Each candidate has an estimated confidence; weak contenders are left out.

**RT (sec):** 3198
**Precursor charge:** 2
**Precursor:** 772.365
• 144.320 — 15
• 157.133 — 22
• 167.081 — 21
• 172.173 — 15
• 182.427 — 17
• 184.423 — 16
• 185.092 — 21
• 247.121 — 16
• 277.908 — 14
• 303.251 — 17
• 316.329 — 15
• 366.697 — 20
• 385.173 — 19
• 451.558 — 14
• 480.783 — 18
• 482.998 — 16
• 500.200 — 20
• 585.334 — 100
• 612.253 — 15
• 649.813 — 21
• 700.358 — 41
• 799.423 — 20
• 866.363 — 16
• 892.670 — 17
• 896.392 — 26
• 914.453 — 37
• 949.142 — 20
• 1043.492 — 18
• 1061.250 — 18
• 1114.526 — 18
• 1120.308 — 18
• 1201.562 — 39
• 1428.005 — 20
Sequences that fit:
1. SSAPSAEDVDPELAR - 0.99
Mods: none
Molecular formula: C63H102N18O27
Matched intensity: 50%
Bond coverage: 8 of 14
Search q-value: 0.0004
Protein match: Hepatocyte growth factor-regulated tyrosine kinase substrate (HGS, A0A671YZJ3)
Position in protein: 309-323
Taxon: Sparus aurata
Neutral mass: 1542.715 Da
Assignments: 167.081: internal PS-H2O, 185.092: internal PS, 385.173: internal PSAE, 585.334: y5, 612.253: b7-H2O, 649.813: y12²⁺, 700.358: y6, 799.423: y7, 914.453: y8, 1043.492: y9, 1114.526: y10, 1201.562: y11

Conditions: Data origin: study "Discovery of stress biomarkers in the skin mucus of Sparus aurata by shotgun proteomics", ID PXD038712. organism=Sparus aurata. Experimental condition: material: skin mucus; treatment: hypoxia. For digestion, trypsin was used. Data acquired on Q Exactive.